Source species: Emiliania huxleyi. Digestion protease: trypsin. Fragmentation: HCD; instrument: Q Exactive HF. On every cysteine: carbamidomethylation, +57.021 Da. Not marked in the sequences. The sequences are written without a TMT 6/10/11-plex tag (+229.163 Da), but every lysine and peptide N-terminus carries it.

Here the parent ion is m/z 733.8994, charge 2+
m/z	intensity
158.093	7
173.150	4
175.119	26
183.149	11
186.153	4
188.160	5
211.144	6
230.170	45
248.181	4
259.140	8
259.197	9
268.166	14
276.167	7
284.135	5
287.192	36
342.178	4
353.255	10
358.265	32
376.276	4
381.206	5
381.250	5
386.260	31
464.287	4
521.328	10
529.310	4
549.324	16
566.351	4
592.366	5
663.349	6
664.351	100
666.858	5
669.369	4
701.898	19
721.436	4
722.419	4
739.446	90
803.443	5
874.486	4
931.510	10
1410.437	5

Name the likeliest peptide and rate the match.
1. GVYDPLGLM(+15.99)TR: 99%

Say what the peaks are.
158.093 is y(1)-NH3 | 175.119 is y(1) | 183.149 is int. PL-CO | 211.144 is int. PL | 230.170 is tag ion | 259.140 is y(2)-NH3 | 259.197 is a(1) | 268.166 is int. PLG | 276.167 is y(2) | 287.192 is b(1) | 358.265 is a(2) | 381.250 is int. PLGL | 386.260 is b(2) | 521.328 is a(3) | 529.310 is y(5)-CH4SO | 549.324 is b(3) | 664.351 is b(4) | 701.898 is parent-CH4SO^2+ | 739.446 is y(7)-CH4SO | 803.443 is y(7) | 874.486 is b(6) | 931.510 is b(7)